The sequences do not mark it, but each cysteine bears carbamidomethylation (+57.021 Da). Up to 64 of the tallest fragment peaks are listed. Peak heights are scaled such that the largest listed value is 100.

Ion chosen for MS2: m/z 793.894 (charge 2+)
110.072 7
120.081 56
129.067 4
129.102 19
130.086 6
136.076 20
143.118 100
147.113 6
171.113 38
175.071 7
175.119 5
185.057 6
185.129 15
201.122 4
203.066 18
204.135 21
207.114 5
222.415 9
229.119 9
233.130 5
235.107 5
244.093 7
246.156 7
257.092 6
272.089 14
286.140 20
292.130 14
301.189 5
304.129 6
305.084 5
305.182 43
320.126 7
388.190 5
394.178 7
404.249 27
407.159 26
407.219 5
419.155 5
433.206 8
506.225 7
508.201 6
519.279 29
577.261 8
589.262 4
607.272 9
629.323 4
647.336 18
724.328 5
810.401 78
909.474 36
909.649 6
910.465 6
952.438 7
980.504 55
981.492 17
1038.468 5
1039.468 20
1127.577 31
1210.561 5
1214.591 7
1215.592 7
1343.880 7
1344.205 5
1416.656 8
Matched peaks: 147.113 is y1 | 204.135 is y2 | 305.182 is y3 | 404.249 is y4 | 519.279 is y5 | 647.336 is y6 | 810.401 is y7 | 909.474 is y8 | 980.504 is y9 | 1127.577 is y10 | 1214.591 is y11 | 1416.656 is y13 | 171.113 is b2 | 286.140 is b3 | 607.272 is b6 | 129.102 is y1-18 | 130.086 is y1-17 | 629.323 is y6-18 | 589.262 is b6-18 | 143.118 is a2 | 175.071 is SS internal | 185.057 is N[+0.9840]S-18 internal | 201.122 is VT internal | 203.066 is N[+0.9840]S internal | 207.114 is SF-28 internal | 229.119 is IN[+0.9840] internal | 235.107 is SF internal | 244.093 is QD internal | 292.130 is YQ internal | 407.159 is YQD internal | 506.225 is VYQD internal | 120.081 is immonium F | 136.076 is immonium Y | 1215.592 is y11+i
First choice: GIN[+0.9840]SSFAVYQDVTGK
ID confidence: high, 99%
Lower-ranked matches: nothing close
Mods: deamidation on N3
Calculated monoisotopic mass: 1585.7624 Da
Backbone bonds with an ion: 13 of 14
Source protein: Ketol-acid reductoisomerase, mitochondrial (SMACR_03111, A0A8S8ZUD5)
Order not shown by the fragments: G1-I2

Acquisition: Species: Sordaria macrospora. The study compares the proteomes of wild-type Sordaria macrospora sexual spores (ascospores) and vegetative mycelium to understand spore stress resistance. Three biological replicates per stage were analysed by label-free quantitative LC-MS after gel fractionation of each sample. Sample conditions: genotype: wild type; medium: SWG medium. Enzyme used for proteolysis: trypsin. MS2 spectra: HCD, acquired on Q Exactive HF.